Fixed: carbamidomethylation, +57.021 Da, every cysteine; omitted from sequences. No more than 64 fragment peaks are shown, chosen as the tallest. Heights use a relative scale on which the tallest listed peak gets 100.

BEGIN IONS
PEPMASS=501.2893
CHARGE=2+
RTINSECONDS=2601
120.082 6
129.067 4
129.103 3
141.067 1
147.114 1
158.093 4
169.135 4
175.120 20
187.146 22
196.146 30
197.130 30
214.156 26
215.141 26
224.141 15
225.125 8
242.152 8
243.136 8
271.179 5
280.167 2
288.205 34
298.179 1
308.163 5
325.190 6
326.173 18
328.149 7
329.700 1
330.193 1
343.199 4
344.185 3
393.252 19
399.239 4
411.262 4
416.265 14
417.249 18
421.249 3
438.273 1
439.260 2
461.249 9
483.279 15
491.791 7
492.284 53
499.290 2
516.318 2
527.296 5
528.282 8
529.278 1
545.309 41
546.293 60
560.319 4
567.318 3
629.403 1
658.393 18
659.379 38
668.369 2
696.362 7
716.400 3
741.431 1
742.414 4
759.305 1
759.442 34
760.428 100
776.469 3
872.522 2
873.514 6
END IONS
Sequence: QLTLEQ[Deamidated]LR
Reliability: confident, 99%
PTMs: deamidation on Q6; Chemical formula: C43H76N12O15; Monoisotopic mass: 1000.5553 Da; Backbone bonds with an ion: 7 of 7; Taxon: Homo sapiens; Neutral mass: 1000.564 Da; Residues whose order the peaks leave open: none
Assigned peaks: 158.093 = y1-NH3 | 175.120 = y1 | 187.146 = LT-CO internal | 197.130 = LT-H2O internal | 214.156 = a2 | 215.141 = LT internal | 224.141 = b2-H2O | 225.125 = b2-NH3 | 242.152 = b2 | 243.136 = LE internal | 271.179 = y2-NH3 | 288.205 = y2 | 325.190 = b3-H2O | 326.173 = b3-NH3 | 330.193 = y5^2 | 343.199 = b3 | 344.185 = TLE internal | 399.239 = y3-H2O | 417.249 = y3 | 438.273 = b4-H2O | 439.260 = b4-NH3 | 492.284 = p-H2O^2 | 528.282 = y4-H2O | 546.293 = y4 | 567.318 = b5-H2O | 659.379 = y5 | 696.362 = b6-H2O | 742.414 = y6-H2O | 760.428 = y6 | 873.514 = y7

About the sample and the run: Sample origin: Homo sapiens. enzyme=trypsin. The method of fragmentation was HCD.